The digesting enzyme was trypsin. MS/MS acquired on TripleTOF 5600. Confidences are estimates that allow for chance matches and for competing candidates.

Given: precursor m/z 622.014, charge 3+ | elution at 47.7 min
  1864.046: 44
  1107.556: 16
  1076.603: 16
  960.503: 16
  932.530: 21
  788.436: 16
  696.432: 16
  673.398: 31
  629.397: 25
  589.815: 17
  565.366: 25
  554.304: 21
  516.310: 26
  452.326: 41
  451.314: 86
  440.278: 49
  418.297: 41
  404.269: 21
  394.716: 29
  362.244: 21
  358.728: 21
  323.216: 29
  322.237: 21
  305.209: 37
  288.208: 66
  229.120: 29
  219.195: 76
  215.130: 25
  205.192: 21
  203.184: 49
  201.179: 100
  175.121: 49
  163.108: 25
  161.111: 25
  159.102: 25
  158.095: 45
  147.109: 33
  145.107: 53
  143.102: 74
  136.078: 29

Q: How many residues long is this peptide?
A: Residues: 13.

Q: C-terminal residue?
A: R, arginine.

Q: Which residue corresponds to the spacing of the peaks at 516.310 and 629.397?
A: The difference is 113.087, which corresponds to leucine or isoleucine (L/I), residue mass 113.084.

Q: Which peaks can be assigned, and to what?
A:
y1-17	158.10
y1	175.12
y2	288.21
b4^2	394.72
y4	516.31
y5	629.40
b3	673.40
b4	788.44
b6	960.50
y9	1076.60
b7	1107.56

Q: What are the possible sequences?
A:
  (+304.21)-RPDDTAFQIVELR (0.99)

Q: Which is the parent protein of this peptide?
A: SUN domain-containing protein 1 (SUN1, O94901), residues 749 to 761.